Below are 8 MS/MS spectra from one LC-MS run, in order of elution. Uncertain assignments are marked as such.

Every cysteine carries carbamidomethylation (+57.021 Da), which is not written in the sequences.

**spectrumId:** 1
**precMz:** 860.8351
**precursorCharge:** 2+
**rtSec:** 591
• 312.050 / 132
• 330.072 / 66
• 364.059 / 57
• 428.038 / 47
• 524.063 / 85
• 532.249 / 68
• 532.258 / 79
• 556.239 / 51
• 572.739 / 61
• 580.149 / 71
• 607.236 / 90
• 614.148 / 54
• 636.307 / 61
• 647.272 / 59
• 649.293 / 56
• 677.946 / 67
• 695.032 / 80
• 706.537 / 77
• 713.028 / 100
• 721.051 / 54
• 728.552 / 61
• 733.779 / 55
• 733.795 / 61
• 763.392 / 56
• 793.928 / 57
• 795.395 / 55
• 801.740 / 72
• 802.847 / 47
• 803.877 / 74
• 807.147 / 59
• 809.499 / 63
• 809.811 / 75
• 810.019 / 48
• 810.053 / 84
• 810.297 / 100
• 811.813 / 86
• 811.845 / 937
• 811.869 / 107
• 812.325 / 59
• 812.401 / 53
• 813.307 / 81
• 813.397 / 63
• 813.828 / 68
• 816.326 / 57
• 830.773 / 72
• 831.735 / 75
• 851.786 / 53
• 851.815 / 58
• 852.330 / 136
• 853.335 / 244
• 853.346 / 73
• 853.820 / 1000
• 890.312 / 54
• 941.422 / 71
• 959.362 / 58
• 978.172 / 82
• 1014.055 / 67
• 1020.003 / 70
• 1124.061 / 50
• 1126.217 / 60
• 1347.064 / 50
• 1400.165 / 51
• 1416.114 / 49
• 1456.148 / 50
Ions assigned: parent-98^2 (811.845), parent-17^2 (852.330), y10^2 (607.236), b7-18 (813.307), y5 (532.249), y6 (647.272), b8 (959.362), parent-18^2 (851.815)
Suggested sequence: YGATDRS(ph)QDDGGENR
ID confidence: 80%
Alternatives: YGAT(ph)DRSQDDGGENR (10%)
The peaks do not settle the modification site.

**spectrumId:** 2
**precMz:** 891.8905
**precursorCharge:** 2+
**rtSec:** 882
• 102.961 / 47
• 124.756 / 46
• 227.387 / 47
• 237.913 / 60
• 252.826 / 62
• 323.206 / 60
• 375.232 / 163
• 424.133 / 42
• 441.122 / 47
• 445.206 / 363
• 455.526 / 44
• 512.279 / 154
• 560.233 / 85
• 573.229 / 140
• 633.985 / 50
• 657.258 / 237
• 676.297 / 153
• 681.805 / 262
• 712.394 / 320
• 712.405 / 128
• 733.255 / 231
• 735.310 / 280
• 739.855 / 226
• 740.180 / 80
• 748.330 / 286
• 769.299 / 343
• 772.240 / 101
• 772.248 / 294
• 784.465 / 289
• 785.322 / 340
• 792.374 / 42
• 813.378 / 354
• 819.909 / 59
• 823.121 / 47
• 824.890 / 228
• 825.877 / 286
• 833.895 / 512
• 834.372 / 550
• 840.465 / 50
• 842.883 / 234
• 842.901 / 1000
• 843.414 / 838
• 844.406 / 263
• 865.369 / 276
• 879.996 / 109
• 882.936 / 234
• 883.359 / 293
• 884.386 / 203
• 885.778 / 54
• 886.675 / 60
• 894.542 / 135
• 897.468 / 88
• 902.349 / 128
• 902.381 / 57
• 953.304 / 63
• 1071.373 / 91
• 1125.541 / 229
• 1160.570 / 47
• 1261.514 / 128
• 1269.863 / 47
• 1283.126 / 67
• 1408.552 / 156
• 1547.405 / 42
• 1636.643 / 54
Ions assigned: parent-98^2 (842.901), b14^2 (769.299), y6 (712.394), b7 (772.248), parent-17^2 (883.359), y10 (1125.541), b13 (1408.552), y4 (512.279), b9-98 (902.349), b10 (1071.373), y8 (897.468), b6-98 (560.233), b15 (1636.643), y15-98^2 (792.374)
Suggested sequence: TSTSNS(ph)NNNASLHEVK
ID confidence: 45%
Alternatives: TS(ph)TSNSNNNASLHEVK (20%); TSTS(ph)NSNNNASLHEVK (15%); T(ph)STSNSNNNASLHEVK (15%)
The peaks do not settle the modification site.

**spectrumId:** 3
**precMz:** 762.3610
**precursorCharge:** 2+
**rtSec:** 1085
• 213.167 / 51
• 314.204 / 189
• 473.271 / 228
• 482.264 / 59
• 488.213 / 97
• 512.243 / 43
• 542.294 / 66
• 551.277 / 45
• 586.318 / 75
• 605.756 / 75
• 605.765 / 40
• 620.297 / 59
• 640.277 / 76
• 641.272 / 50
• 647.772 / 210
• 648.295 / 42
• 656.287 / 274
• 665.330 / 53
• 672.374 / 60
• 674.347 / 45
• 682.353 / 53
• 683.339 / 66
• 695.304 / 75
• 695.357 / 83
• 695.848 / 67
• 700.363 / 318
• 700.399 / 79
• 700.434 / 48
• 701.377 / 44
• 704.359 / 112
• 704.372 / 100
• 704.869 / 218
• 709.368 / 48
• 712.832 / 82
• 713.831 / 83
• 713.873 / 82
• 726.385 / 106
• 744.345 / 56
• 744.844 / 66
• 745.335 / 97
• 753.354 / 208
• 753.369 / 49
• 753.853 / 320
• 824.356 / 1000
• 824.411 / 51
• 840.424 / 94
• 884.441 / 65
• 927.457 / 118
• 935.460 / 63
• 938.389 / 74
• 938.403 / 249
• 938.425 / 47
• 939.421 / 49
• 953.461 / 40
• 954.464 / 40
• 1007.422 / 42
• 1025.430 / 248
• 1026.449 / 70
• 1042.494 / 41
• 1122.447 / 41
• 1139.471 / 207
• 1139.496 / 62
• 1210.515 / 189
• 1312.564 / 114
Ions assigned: y8 (824.356), parent-17^2 (753.853), b7 (700.363), y13^2 (656.287), y9 (938.403), y10 (1025.430), y5 (473.271), y13-17^2 (647.772), parent-18^2 (753.354), y11 (1139.471), b3 (314.204), y12 (1210.515), y10-98 (927.457), y8-98 (726.385), y9-98 (840.424), y14^2 (712.832), y6 (640.277), b6 (586.318), y12^2 (605.756), b7-17 (683.339), y6-98 (542.294), b9 (884.441), b5-17 (482.264), b7-18 (682.353), y10-18 (1007.422), y11-17 (1122.447), b10-98 (953.461), b10-98 13C (954.464)
Suggested sequence: VLTANSNPSS(ph)PSAAK
ID confidence: 98%
Formula: C60H103N18O26P; Mass error: +3.0 ppm; Share of listed intensity explained: 66%; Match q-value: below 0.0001; Residues the ladder does not order: P8-S9, P11-K15

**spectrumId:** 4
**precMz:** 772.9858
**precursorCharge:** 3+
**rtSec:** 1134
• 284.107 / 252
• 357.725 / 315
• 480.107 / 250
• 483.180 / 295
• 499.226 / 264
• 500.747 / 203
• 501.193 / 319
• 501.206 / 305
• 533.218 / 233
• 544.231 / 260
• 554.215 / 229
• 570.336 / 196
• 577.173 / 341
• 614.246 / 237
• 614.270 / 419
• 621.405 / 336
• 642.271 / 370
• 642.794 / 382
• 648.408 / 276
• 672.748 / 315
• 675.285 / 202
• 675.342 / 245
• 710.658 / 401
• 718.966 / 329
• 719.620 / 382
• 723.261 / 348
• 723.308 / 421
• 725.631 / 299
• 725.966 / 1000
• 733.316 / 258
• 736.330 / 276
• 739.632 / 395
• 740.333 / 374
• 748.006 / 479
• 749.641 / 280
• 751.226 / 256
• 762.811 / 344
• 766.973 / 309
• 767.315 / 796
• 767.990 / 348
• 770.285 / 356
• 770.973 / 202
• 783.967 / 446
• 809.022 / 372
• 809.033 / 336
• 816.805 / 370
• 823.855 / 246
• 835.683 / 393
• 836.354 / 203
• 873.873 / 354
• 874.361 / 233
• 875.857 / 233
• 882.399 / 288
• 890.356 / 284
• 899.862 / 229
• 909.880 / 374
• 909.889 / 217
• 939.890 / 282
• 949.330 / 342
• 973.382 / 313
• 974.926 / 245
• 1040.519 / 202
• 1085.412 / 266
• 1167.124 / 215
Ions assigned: parent-17^3 (767.315), b6 (501.193), parent-18^3 (766.973), b6-18 (483.180), b17^2 (890.356), b18^2 (939.890), b7-18 (554.215)
Suggested sequence: AAGDGEATTPEERES(ph)PTVS(ph)PR
ID confidence: 55%
Alternatives: AAGDGEATT(ph)PEERESPTVS(ph)PR (10%); AAGDGEAT(ph)TPEERESPTVS(ph)PR (5%); AAGDGEATTPEERES(ph)PT(ph)VSPR (5%)
The peaks do not settle the modification site.

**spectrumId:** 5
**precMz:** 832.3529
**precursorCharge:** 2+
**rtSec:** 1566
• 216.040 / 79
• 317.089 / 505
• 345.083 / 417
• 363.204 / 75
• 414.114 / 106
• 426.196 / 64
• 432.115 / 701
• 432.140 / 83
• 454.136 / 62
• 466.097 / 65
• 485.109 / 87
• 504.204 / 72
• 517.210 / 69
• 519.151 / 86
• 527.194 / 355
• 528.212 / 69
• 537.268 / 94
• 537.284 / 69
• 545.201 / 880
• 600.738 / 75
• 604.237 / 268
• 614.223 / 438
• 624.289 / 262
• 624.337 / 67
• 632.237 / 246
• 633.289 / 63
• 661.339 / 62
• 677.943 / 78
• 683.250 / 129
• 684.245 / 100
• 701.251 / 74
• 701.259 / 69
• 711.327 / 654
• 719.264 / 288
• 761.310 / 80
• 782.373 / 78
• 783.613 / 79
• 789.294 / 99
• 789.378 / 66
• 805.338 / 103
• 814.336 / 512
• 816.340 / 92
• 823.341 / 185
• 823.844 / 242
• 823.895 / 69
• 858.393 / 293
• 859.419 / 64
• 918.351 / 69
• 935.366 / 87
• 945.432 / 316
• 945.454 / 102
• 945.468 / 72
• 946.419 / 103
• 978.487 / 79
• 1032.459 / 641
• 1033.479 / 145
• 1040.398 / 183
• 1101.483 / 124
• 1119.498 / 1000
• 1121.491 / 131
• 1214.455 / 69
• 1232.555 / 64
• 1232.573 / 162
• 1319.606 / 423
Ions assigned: y11 (1119.498), b4 (545.201), b3 (432.115), y7 (711.327), y10 (1032.459), a2 (317.089), b5-18 (614.223), y13 (1319.606), b2 (345.083), b4-18 (527.194), y9 (945.432), y8 (858.393), b6 (719.264), a5 (604.237), y6 (624.289), b5 (632.237), parent-17^2 (823.844), parent-18^2 (823.341), b9 (1040.398), y12 (1232.573), y11-18 (1101.483), y5 (537.268), b8-18 (935.366), y3 (363.204), b6-18 (701.251), b11 (1214.455), a4 (517.210)
Suggested sequence: TY(ph)SLSSSFSSSSSTR
ID confidence: 99%
Formula: C65H103N18O31P; Mass error: +8.3 ppm; Share of listed intensity explained: 72%; Residues the ladder does not order: T1-Y2, S13-R15

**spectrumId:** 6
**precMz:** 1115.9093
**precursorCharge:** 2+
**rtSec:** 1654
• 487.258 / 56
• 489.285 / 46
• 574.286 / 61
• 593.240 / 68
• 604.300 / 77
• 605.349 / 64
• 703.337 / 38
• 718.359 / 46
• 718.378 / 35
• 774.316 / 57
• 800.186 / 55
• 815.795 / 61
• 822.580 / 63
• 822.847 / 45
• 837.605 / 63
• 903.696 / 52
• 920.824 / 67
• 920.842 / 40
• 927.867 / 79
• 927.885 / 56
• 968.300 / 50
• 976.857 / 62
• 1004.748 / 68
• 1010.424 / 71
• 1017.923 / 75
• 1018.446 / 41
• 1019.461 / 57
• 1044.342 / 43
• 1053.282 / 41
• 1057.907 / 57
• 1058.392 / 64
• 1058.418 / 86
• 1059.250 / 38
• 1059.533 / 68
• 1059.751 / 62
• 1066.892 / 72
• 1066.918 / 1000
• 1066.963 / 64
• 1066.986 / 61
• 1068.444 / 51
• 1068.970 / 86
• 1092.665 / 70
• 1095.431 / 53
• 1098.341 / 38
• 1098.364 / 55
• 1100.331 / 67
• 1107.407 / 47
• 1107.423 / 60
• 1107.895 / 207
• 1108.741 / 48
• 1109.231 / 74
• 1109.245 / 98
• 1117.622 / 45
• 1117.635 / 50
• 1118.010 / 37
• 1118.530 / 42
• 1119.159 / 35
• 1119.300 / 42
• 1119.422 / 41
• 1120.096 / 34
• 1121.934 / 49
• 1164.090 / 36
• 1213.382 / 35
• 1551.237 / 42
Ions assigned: parent-98^2 (1066.918), y16-98^2 (927.867), y5 (604.300), y17^2 (1058.392), y16^2 (976.857), b5-98 (574.286), b4-18 (487.258), b7 (968.300), parent-17^2 (1107.407), y4 (489.285), y6 (718.359), b6-98 (703.337)
Suggested sequence: DYLLS(ph)ES(ph)EDEGDNDGERK
ID confidence: 90%
Formula: C83H129N23O45P2; Mass error: +2.3 ppm; Share of listed intensity explained: 35%; Residues the ladder does not order: L3-S7, E8-D12, G15-K18

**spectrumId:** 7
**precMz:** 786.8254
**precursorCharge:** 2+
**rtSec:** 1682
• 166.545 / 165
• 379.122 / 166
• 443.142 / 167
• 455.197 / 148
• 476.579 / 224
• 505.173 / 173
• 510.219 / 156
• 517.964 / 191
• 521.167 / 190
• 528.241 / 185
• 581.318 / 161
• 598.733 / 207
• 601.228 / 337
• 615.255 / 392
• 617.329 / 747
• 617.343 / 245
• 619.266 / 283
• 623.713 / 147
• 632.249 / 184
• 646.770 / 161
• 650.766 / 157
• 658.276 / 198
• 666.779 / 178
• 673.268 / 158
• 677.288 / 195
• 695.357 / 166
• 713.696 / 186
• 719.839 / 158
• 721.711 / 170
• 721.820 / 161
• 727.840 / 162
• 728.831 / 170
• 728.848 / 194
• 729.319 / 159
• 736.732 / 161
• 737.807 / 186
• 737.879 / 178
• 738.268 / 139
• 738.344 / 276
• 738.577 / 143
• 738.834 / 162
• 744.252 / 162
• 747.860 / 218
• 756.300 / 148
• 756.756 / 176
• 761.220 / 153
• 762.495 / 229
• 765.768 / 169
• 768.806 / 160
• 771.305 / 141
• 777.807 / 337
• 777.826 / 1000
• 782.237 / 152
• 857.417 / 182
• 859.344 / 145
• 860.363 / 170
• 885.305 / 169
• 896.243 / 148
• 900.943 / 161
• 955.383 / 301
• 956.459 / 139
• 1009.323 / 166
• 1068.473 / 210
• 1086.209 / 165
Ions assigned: parent-18^2 (777.826), y5 (617.329), b5-17 (601.228), y8 (955.383), y9 (1068.473), y11^2 (658.276), y8-98 (857.417), b4 (505.173), b7-18 (771.305)
Suggested sequence: QESCLGNS(ph)PPFEK
ID confidence: 90%
Formula: C63H98N17O26PS; Mass error: +2.2 ppm; Share of listed intensity explained: 25%; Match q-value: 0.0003; Residues the ladder does not order: Q1-E2, S3-C4, G6-S8, P9-K13

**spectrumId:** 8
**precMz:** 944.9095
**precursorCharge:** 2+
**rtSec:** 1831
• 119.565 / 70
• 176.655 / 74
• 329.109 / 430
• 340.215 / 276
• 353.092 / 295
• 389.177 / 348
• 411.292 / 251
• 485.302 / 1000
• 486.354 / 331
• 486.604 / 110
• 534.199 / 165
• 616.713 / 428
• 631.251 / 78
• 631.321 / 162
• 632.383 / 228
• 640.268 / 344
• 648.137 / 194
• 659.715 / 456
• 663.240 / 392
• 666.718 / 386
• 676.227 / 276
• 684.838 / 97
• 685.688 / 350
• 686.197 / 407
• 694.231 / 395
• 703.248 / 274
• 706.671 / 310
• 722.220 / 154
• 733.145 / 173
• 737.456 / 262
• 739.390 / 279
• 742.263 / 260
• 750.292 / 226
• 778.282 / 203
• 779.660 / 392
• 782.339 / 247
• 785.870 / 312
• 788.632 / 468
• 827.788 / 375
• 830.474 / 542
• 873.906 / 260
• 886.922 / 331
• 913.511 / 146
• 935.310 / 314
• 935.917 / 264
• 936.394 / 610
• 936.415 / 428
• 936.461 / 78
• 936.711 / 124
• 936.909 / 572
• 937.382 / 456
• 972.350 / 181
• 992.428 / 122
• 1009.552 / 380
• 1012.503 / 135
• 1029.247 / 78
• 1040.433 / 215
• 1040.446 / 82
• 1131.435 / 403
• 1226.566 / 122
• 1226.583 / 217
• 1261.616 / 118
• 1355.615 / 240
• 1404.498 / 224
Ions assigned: y4 (485.302), parent-17^2 (936.394), parent-18^2 13C2 (936.909), y7 (830.474), parent-18^2 13C (936.415), b6 (663.240), y14^2 (785.870), b7-17 (703.248), parent-18^2 (935.917), y12 (1355.615), y5 (632.383), b13 (1404.498), y11 (1226.583), b5 (534.199), y8-98 (913.511)
Suggested sequence: GCTSQEGGTT(ph)PTFPIQK
ID confidence: 85%
Formula: C76H122N21O31PS; Mass error: -1.6 ppm; Share of listed intensity explained: 31%; Residues the ladder does not order: G1-T3, S4-Q5, G7-T10, P11-T12, P14-K17

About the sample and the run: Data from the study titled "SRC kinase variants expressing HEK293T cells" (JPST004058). The sample comes from Homo sapiens. Lysate digested with EasyPep Mini kit; phosphopeptides enriched with High-Select TiO2 kit; LC-MS/MS. The sample: strain: HEK293T; material: cell lysate; extract: TiO2 phosphopeptide enrichment. Digestion was done with trypsin.